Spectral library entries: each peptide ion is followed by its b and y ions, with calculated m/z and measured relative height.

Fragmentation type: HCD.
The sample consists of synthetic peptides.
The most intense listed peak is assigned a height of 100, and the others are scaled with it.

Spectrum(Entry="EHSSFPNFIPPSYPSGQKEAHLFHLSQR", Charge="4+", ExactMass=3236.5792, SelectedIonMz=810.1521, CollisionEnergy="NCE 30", peakList=[
    (1090.056, 100, "y19++"),
    (727.040, 85, "y19+++"),
    (946.405, 34, "b8"),
    (799.337, 28, "b7"),
    (1041.529, 23, "y18++"),
    (867.955, 22, "y15++"),
    (1059.489, 19, "b9"),
    (588.241, 15, "b5"),
    (473.706, 12, "b8++"),
    (787.421, 10, "y6"),
    (993.003, 10, "y17++"),
    (694.689, 9, "y18+++"),
    (640.353, 7, "y5"),
    (949.487, 7, "y16++"),
    (175.119, 6, "y1"),
    (400.172, 6, "b7++"),
    (1037.564, 6, "y8"),
    (267.109, 5, "b2"),
    (390.210, 5, "y3"),
    (900.505, 5, "y7"),
    (503.294, 3, "y4"),
    (578.973, 3, "y15+++"),
    (662.338, 3, "y17+++"),
    (819.429, 3, "y14++"),
    (343.151, 1, "b6++"),
    (354.141, 1, "b3"),
    (519.286, 1, "y8++"),
    (554.804, 1, "y9++"),
    (1108.601, 1, "y9"),
    (1237.644, 1, "y10")
])

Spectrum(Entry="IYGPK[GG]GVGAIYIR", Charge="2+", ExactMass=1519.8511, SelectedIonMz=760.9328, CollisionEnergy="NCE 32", peakList=[
    (848.499, 100, "y8"),
    (594.348, 96, "y10++"),
    (622.859, 60, "y11++"),
    (692.409, 50, "y6"),
    (1244.711, 38, "y11"),
    (704.391, 25, "y12++"),
    (1090.637, 17, "y9"),
    (791.477, 15, "y7"),
    (451.266, 14, "y3"),
    (1187.690, 11, "y10"),
    (175.119, 9, "y1"),
    (635.388, 7, "y5"),
    (277.155, 6, "b2"),
    (545.822, 6, "y9++"),
    (564.350, 6, "y4"),
    (334.176, 5, "b3"),
    (288.203, 4, "y2"),
    (957.515, 4, "b9"),
    (1407.774, 4, "y12"),
    (673.367, 3, "b5"),
    (829.457, 2, "b7"),
    (1070.599, 2, "b10"),
    (730.388, 1, "b6")
])

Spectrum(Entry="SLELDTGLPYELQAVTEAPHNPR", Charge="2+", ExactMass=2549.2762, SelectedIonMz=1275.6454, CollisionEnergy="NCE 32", peakList=[
    (1721.861, 100, "y15"),
    (620.326, 54, "y5"),
    (921.454, 37, "y8"),
    (691.363, 32, "y6"),
    (1091.559, 26, "y10"),
    (272.172, 24, "y2"),
    (716.346, 23, "b7"),
    (330.166, 22, "b3"),
    (1219.618, 21, "y11"),
    (861.434, 19, "y15++"),
    (1332.702, 19, "y12"),
    (1020.522, 17, "y9"),
    (829.430, 13, "b8"),
    (201.123, 12, "b2"),
    (820.406, 11, "y7"),
    (1461.745, 11, "y13"),
    (386.215, 10, "y3"),
    (1891.966, 7, "y17"),
    (558.277, 5, "b5"),
    (1624.808, 5, "y14"),
    (443.250, 4, "b4"),
    (523.274, 4, "y4"),
    (917.976, 4, "y16++"),
    (175.119, 3, "y1"),
    (659.325, 3, "b6"),
    (997.010, 3, "y18++"),
    (1993.014, 3, "y18"),
    (1218.589, 2, "b11"),
    (1530.769, 2, "b14"),
    (1834.945, 2, "y16"),
    (731.376, 1, "y13++"),
    (946.487, 1, "y17++"),
    (1054.524, 1, "y19++"),
    (1111.066, 1, "y20++"),
    (1175.587, 1, "y21++")
])

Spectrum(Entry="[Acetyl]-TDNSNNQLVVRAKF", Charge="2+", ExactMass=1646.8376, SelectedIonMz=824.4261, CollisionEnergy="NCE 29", peakList=[
    (719.456, 100, "y6"),
    (620.388, 97, "y5"),
    (521.319, 91, "y4"),
    (832.540, 80, "y7"),
    (960.599, 45, "y8"),
    (1074.642, 43, "y9"),
    (1188.685, 39, "y10"),
    (460.167, 36, "b4"),
    (929.396, 35, "b8"),
    (695.383, 34, "y12++"),
    (688.253, 28, "b6"),
    (373.135, 24, "b3"),
    (1275.717, 24, "y11"),
    (294.181, 21, "y2"),
    (638.362, 20, "y11++"),
    (752.897, 14, "y13++"),
    (1283.634, 13, "b11"),
    (1354.671, 13, "b12"),
    (365.218, 11, "y3"),
    (594.846, 10, "y10++"),
    (1028.464, 6, "b9"),
    (574.210, 5, "b5"),
    (166.086, 4, "y1"),
    (642.321, 4, "b11++")
])

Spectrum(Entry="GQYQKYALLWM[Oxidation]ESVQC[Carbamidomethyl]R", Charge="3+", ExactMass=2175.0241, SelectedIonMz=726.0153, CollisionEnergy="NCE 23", peakList=[
    (556.237, 100, "y8++"),
    (778.351, 99, "y6"),
    (925.387, 80, "y7"),
    (463.208, 79, "y3"),
    (1065.573, 78, "b9"),
    (649.309, 77, "y5"),
    (952.489, 57, "b8"),
    (1111.466, 43, "y8"),
    (562.277, 35, "y4"),
    (335.150, 31, "y2"),
    (186.087, 30, "b2"),
    (995.979, 29, "y15++"),
    (699.847, 25, "b11++"),
    (626.330, 23, "b10++"),
    (612.779, 22, "y9++"),
    (839.405, 20, "b7"),
    (533.290, 18, "b9++"),
    (1251.652, 14, "b10"),
    (476.748, 13, "b8++"),
    (175.119, 11, "y1"),
    (850.418, 11, "y13++"),
    (914.448, 11, "y14++"),
    (764.369, 9, "b12++"),
    (349.151, 8, "b3"),
    (669.321, 8, "y10++"),
    (768.367, 7, "b6"),
    (420.206, 6, "b7++"),
    (807.885, 6, "b13++"),
    (1224.550, 6, "y9"),
    (477.209, 5, "b4"),
    (605.304, 5, "b5"),
    (921.448, 3, "b15++"),
    (389.679, 2, "y6++"),
    (786.371, 2, "y12++"),
    (857.419, 2, "b14++"),
    (1398.688, 2, "b11"),
    (1001.464, 1, "b16++"),
    (1337.634, 1, "y10")
])

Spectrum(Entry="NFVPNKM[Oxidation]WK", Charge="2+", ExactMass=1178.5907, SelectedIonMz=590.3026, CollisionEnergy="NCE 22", peakList=[
    (819.418, 100, "y6"),
    (262.119, 48, "b2"),
    (361.187, 48, "b3"),
    (459.747, 23, "y7++"),
    (918.487, 15, "y7"),
    (410.213, 8, "y6++"),
    (333.192, 5, "y2"),
    (533.281, 5, "y8++"),
    (147.113, 2, "y1"),
    (480.228, 2, "y3"),
    (847.413, 2, "b7"),
    (1033.492, 2, "b8"),
    (722.365, 1, "y5")
])

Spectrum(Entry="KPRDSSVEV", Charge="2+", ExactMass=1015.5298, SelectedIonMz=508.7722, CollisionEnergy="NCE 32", peakList=[
    (770.416, 100, "b7"),
    (450.233, 87, "b8++"),
    (899.458, 70, "b8"),
    (385.711, 49, "b7++"),
    (888.442, 43, "y8"),
    (118.086, 32, "y1"),
    (671.347, 23, "b6"),
    (336.177, 16, "b6++"),
    (247.129, 12, "y2"),
    (497.283, 9, "b4"),
    (584.315, 3, "b5"),
    (791.389, 3, "y7"),
    (382.256, 2, "b3")
])